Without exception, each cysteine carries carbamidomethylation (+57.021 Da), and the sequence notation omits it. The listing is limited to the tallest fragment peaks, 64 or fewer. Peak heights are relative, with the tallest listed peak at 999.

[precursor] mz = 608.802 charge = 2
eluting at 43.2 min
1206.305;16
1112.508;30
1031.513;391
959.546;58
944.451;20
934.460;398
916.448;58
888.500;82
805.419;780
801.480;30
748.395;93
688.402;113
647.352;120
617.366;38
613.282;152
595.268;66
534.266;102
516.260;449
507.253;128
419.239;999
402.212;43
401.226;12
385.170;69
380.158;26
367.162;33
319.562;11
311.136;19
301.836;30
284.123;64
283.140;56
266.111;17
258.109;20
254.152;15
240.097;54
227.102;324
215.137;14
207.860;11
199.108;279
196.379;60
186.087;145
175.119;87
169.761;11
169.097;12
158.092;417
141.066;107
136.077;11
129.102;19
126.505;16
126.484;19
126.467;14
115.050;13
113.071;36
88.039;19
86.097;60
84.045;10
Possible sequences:
- NAPEGTIDPFR: 99%
Calculated monoisotopic mass: 1215.5884 Da | Protein match: Nucleoporin-interacting protein NIC96 (SMACR_02409, A0A8S8ZKL7) | Position in protein: 672-682 | Taxon: Sordaria macrospora | Measured neutral mass: 1215.589 Da | Stretches of unproven order: N1-A2, P9-F10
Peaks accounted for:
  175.119 y1+
  419.239 y3+
  534.266 y4+
  647.352 y5+
  748.395 y6+
  805.419 y7+
  934.460 y8+
  1031.513 y9+
  516.260 y9++
  186.087 b2+
  283.140 b3+
  401.226 y3-H2O+
  402.212 y3-NH3+
  916.448 y8-H2O+
  507.253 y9-H2O++
  266.111 b3-NH3+
  158.092 a2+
  169.097 internal AP
  199.108 internal PE-CO
  215.137 internal TI
  227.102 internal PE
  284.123 internal PEG
  385.170 internal PEGT
  613.282 internal PEGTID
  84.045 imm. E-H2O
  86.097 imm. L/I
  88.039 imm. D

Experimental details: The sample was taken from Sordaria macrospora. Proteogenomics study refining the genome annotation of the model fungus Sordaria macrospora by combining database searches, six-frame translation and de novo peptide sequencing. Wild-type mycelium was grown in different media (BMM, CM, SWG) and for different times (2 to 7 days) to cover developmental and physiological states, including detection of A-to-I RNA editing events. Experimental condition: strain: R19027 (wild type); genotype: wild type; genome: PRJNA391581; material: mycelium; time: 7 days; medium: BMM liquid medium; method: trypsin digestion, pH 8. The digestion used trypsin.